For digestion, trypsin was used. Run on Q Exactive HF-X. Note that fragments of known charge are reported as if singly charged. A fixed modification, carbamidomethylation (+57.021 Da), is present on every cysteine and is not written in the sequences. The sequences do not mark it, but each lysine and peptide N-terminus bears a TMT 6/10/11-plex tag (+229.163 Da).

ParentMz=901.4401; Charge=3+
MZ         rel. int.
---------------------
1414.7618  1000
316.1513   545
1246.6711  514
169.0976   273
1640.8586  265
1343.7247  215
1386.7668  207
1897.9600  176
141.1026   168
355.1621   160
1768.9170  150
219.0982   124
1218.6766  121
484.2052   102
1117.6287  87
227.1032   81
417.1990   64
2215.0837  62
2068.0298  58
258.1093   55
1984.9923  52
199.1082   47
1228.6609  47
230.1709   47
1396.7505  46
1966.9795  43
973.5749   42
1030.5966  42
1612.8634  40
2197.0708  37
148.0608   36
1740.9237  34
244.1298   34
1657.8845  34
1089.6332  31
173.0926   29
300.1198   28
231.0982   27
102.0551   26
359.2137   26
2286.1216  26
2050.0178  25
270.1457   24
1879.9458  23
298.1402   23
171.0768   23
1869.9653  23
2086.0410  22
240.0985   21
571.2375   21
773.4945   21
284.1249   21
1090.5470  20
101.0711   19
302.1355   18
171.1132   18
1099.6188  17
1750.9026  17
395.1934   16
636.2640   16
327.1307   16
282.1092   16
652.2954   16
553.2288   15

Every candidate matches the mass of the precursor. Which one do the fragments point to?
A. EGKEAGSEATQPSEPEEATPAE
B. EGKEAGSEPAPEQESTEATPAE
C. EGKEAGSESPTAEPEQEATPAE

Answer B: EGKEAGSEPAPEQESTEATPAE. The b and y ions that match come to 13 for A, 19 for B and 13 for C.

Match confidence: 99%
Fragment ions: 101.0711 -> immonium Q | 102.0551 -> immonium E | 141.1026 -> int PA-CO | 148.0608 -> y_1 | 169.0976 -> int PA | 171.1132 -> int TP-CO | 173.0926 -> int AT | 199.1082 -> int TP | 219.0982 -> y_2 | 227.1032 -> int EP | 230.1709 -> whole tag | 231.0982 -> int TE | 240.0985 -> int EQ-H2O | 258.1093 -> int EQ | 270.1457 -> int ATP | 284.1249 -> int TEA-H2O | 298.1402 -> y_3-H2O | 302.1355 -> int TEA | 316.1513 -> y_3 | 355.1621 -> int PEQ | 359.2137 -> b_1 | 395.1934 -> int EPAP | 417.1990 -> y_4 | 484.2052 -> int PEQE | 571.2375 -> int PEQES | 652.2954 -> int PAPEQE | 773.4945 -> b_3 | 973.5749 -> b_5 | 1030.5966 -> b_6 | 1089.6332 -> a_7 | 1099.6188 -> b_7-H2O | 1117.6287 -> b_7 | 1218.6766 -> a_8 | 1228.6609 -> b_8-H2O | 1246.6711 -> b_8 | 1343.7247 -> b_9 | 1386.7668 -> a_10 | 1396.7505 -> b_10-H2O | 1414.7618 -> b_10 | 1612.8634 -> a_12 | 1640.8586 -> b_12 | 1740.9237 -> a_13 | 1750.9026 -> b_13-H2O | 1768.9170 -> b_13 | 1869.9653 -> a_14 | 1879.9458 -> b_14-H2O | 1897.9600 -> b_14 | 1966.9795 -> b_15-H2O | 1984.9923 -> b_15 | 2068.0298 -> b_16-H2O | 2086.0410 -> b_16 | 2197.0708 -> b_17-H2O | 2215.0837 -> b_17 | 2286.1216 -> b_18